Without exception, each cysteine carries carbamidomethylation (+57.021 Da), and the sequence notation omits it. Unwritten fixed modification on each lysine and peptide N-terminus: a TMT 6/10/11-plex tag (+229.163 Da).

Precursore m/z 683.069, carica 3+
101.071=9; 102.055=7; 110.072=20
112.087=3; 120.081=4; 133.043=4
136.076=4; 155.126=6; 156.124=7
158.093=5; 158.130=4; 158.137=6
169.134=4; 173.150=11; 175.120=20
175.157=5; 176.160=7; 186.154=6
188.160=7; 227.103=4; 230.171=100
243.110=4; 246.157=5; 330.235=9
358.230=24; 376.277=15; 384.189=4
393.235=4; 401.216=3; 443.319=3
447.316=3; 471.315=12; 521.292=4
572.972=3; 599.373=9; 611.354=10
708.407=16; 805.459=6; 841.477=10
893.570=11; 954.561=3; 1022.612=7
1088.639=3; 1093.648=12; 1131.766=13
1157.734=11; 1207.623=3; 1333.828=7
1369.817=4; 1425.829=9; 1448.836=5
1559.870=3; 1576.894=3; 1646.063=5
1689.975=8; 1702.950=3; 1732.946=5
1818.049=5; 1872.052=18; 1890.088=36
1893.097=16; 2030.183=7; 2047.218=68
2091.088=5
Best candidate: QLQNQLAECKK [0.99]
Elemental formula: C80[13C]12H158N21[15N]3O25S | Theoretical neutral mass: 2046.1864 Da | Bond coverage: 8 of 10 | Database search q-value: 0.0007 | Protein match: Ankycorbin (RAI14, Q9P0K7) | Residues: 927-937 | Protein's organism: Homo sapiens
Fragment annotation:
101.071=9 [imm Q]; 102.055=7 [imm E]; 110.072=20 [?]
112.087=3 [?]; 120.081=4 [?]; 133.043=4 [imm C(cam)]
136.076=4 [?]; 155.126=6 [?]; 156.124=7 [?]
158.093=5 [?]; 158.130=4 [?]; 158.137=6 [?]
169.134=4 [?]; 173.150=11 [?]; 175.120=20 [?]
175.157=5 [?]; 176.160=7 [?]; 186.154=6 [?]
188.160=7 [?]; 227.103=4 [?]; 230.171=100 [cleaved tag]
243.110=4 [?]; 246.157=5 [?]; 330.235=9 [a1+]
358.230=24 [b1+]; 376.277=15 [y1+]; 384.189=4 [?]
393.235=4 [?]; 401.216=3 [?]; 443.319=3 [a2+]
447.316=3 [?]; 471.315=12 [b2+]; 521.292=4 [?]
572.972=3 [?]; 599.373=9 [b3+]; 611.354=10 [?]
708.407=16 [?]; 805.459=6 [?]; 841.477=10 [b5+]
893.570=11 [y3+]; 954.561=3 [b6+]; 1022.612=7 [y4+]
1088.639=3 [?]; 1093.648=12 [y5+]; 1131.766=13 [?]
1157.734=11 [?]; 1207.623=3 [?]; 1333.828=7 [?]
1369.817=4 [?]; 1425.829=9 [?]; 1448.836=5 [y8+]
1559.870=3 [y9-NH3+]; 1576.894=3 [y9+]; 1646.063=5 [?]
1689.975=8 [y10+]; 1702.950=3 [?]; 1732.946=5 [?]
1818.049=5 [?]; 1872.052=18 [?]; 1890.088=36 [?]
1893.097=16 [?]; 2030.183=7 [?]; 2047.218=68 [?]
2091.088=5 [?]

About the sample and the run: The sample is from Homo sapiens. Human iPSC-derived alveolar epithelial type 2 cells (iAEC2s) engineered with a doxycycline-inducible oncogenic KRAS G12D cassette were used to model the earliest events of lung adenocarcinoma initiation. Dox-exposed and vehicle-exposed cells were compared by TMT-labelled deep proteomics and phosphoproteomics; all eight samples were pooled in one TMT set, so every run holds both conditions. The sample: strain: iPSC line with NKX2-1 GFP and SFTPC tdTomato reporters; material: iPSC-derived alveolar epithelial type 2 cells; genotype: doxycycline-inducible KRAS G12D in AAVS1; extract: whole proteome; tmt mix: doxycycline vs vehicle. Peptides were produced with trypsin as the protease. Instrument | Q Exactive HF-X. Note that fragments of known charge are reported as if singly charged.